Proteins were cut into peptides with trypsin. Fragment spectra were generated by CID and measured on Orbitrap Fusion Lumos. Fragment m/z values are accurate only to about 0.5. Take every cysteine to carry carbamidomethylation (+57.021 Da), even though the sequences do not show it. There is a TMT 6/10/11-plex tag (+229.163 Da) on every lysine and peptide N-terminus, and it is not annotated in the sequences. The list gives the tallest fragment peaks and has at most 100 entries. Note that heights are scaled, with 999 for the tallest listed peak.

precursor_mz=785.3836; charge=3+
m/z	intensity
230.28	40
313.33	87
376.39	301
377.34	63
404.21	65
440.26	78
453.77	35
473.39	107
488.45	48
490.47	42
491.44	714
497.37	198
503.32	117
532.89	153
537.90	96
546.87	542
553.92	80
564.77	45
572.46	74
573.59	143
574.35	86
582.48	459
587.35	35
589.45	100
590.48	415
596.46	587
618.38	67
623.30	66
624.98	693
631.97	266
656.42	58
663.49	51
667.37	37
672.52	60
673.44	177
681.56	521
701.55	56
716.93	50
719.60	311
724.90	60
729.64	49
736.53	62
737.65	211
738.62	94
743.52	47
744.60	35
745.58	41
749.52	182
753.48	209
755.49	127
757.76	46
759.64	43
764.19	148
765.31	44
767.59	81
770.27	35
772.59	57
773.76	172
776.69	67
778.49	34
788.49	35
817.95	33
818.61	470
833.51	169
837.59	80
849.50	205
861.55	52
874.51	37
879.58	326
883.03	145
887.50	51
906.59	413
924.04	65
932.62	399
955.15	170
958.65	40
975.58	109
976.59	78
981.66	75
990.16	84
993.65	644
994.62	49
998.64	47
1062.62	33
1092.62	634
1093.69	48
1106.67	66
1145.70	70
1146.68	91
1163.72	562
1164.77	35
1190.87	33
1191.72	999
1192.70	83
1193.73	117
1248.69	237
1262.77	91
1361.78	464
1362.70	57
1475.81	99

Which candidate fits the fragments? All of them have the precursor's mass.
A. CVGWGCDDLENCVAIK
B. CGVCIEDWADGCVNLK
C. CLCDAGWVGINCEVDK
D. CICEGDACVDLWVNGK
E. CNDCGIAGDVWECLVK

C, which is CLCDAGWVGINCEVDK.

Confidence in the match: very strong
Peaks accounted for:
376.39: y1
377.34: y1 isotope
473.39: y2-H2O
491.44: y2
497.37: y6^2
503.32: b2
546.87: b7^2
553.92: y7^2
572.46: y3-H2O
582.48: y8^2
587.35: b8-H2O^2
590.48: y3
596.46: b8^2
624.98: b9^2
631.97: y9^2
663.49: b3
672.52: b10-H2O^2
681.56: b10^2
701.55: y4-H2O
719.60: y4
753.48: y11^2
778.49: b4
818.61: b12^2
837.59: y13-H2O^2
849.50: b5
861.55: y5-H2O
879.58: y5
883.03: b13^2
906.59: b6
932.62: b14^2
975.58: y6-H2O
990.16: b15^2
993.65: y6
994.62: y6 isotope
1092.62: b7
1093.69: b7 isotope
1106.67: y7
1145.70: y8-H2O
1146.68: y8-NH3
1163.72: y8
1164.77: y8 isotope
1191.72: b8
1192.70: b8 isotope
1248.69: b9
1262.77: y9
1361.78: b10
1362.70: b10 isotope
1475.81: b11